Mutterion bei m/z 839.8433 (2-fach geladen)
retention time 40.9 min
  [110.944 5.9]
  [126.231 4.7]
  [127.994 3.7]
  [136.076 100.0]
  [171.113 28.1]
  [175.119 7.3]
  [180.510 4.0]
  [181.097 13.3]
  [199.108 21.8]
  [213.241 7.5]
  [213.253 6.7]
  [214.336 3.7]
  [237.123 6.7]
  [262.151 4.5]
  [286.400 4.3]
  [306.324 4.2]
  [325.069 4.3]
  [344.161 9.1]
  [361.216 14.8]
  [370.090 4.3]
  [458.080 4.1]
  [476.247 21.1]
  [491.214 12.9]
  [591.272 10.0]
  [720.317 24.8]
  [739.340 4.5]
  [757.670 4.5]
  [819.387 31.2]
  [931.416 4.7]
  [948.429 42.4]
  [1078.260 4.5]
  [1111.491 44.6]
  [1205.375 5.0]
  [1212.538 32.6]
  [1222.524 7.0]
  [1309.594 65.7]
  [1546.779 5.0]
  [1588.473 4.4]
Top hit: C(mmts)GYPTYEVEDDVSR (99%)
Molecular formula: C70H103N17O27S2 | Calculated monoisotopic mass: 1677.6651 Da | Matched intensity: 82% | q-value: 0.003 | From protein: Chymotrypsin-like elastase family member 2A (Cela2a, P05208) | Species: Mus musculus | Neutral mass: 1677.672 Da
Marked peaks:
  [110.944 5.9] = ?
  [126.231 4.7] = ?
  [127.994 3.7] = ?
  [136.076 100.0] = imm. Y
  [171.113 28.1] = internal PT-CO
  [175.119 7.3] = y1
  [180.510 4.0] = ?
  [181.097 13.3] = internal PT-H2O
  [199.108 21.8] = internal PT
  [213.241 7.5] = ?
  [213.253 6.7] = ?
  [214.336 3.7] = ?
  [237.123 6.7] = ?
  [262.151 4.5] = y2
  [286.400 4.3] = ?
  [306.324 4.2] = ?
  [325.069 4.3] = ?
  [344.161 9.1] = ?
  [361.216 14.8] = y3
  [370.090 4.3] = b3
  [458.080 4.1] = ?
  [476.247 21.1] = y4
  [491.214 12.9] = internal PTYE
  [591.272 10.0] = y5
  [720.317 24.8] = y6
  [739.340 4.5] = ?
  [757.670 4.5] = ?
  [819.387 31.2] = y7
  [931.416 4.7] = ?
  [948.429 42.4] = y8
  [1078.260 4.5] = ?
  [1111.491 44.6] = y9
  [1205.375 5.0] = ?
  [1212.538 32.6] = y10
  [1222.524 7.0] = ?
  [1309.594 65.7] = y11
  [1546.779 5.0] = ?
  [1588.473 4.4] = ?

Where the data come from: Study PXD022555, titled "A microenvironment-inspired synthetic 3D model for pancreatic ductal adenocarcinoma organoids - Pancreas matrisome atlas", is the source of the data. The sample under study is from Mus musculus. Experimental condition: strain: C57BL/6; material: pancreas; health: normal; extract: extracellular matrix proteins. Digestion: trypsin. Instrument = Q Exactive HF-X.